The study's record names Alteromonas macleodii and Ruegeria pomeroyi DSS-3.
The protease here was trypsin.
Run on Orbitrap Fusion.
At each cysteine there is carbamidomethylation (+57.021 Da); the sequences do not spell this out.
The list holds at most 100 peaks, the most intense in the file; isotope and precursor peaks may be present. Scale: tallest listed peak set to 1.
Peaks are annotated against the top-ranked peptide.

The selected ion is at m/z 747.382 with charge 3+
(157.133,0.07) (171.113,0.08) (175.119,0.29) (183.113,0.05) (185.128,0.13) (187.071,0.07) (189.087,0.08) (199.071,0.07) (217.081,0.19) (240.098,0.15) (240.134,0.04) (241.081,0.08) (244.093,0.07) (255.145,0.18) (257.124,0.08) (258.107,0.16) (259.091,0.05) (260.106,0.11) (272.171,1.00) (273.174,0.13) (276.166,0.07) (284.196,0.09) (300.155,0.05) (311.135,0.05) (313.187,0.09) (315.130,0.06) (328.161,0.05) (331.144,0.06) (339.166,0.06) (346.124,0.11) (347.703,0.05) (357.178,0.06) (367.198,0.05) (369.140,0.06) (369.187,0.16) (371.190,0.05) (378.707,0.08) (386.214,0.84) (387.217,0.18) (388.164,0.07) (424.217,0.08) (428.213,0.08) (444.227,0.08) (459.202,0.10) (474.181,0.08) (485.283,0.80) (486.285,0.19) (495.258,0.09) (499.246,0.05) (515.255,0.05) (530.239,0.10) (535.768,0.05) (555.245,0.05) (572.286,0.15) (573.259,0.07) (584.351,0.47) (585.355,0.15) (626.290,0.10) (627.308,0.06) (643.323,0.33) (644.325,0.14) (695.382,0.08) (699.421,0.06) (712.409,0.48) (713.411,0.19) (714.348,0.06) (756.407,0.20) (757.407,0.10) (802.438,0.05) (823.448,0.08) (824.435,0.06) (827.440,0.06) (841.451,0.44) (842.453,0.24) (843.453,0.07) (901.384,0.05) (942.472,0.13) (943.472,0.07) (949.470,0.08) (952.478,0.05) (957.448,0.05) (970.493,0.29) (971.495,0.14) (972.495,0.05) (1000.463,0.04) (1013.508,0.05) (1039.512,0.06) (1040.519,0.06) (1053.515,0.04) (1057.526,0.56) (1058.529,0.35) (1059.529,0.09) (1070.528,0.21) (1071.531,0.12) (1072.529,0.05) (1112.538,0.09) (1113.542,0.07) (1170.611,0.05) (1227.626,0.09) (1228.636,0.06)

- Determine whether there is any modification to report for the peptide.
  No reportable modification.

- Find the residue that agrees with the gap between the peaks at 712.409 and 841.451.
  The residue matching the gap of 129.042 is glutamate (E), residue mass 129.043.

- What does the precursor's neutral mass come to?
  2239.124 Da, where the mass equals 3 times (m/z − 1.00728).

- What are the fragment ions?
  y1	175.12
y2	272.17
y3	386.21
y4	485.28
y5	584.35
y6	712.41
y7	841.45
y8	970.49
y9	1057.53
y10	1170.61
y11	1227.63
b2	185.13
b4	444.23
b5	572.29
b6	643.32
b7	756.41
b8	827.44
b9	942.47
b10	1013.51
b11	1070.53
y2-NH3	255.15
y3-NH3	369.19
y6-NH3	695.38
y7-H2O	823.45
y8-H2O	952.48
y9-H2O	1039.51
b6-NH3	626.29
a2	157.13
internal GL	171.11
internal AD	187.07
internal SE-CO	189.09
internal SE-H2O	199.07
internal SE	217.08
internal EQ-H2O	240.10
internal EE-H2O	241.08
internal DAG	244.09
internal QQ	257.12
internal EQ	258.11
internal EE	259.09
internal MQ	260.11
internal IAD	300.16
internal QAI	313.19
internal ADAG	315.13
internal QQA	328.16
internal AMQ	331.14
internal EQV-H2O	339.17
internal SEE	346.12
internal EQV	357.18
internal AIAD	371.19
internal MQQ	388.16
internal AMQQ	459.20
internal SEEQ	474.18
y2 iso1	273.17
y3 iso1	387.22
y4 iso1	486.29
y5 iso1	585.36
b6 iso1	644.33
y6 iso1	713.41
b7 iso1	757.41
y7 iso1	842.45
y7 iso2	843.45
b9 iso1	943.47
y8 iso1	971.50
y8 iso2	972.50
y9-H2O iso1	1040.52
y9 iso1	1058.53
y9 iso2	1059.53
b11 iso1	1071.53
b11 iso2	1072.53
y11 iso1	1228.64

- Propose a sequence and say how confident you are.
  IAMQQAIADAGLSEEQVVNPR, 0.99

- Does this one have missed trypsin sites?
  Zero.

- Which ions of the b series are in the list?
  b2, b4, b5, b6, b7, b8, b9, b10 and b11.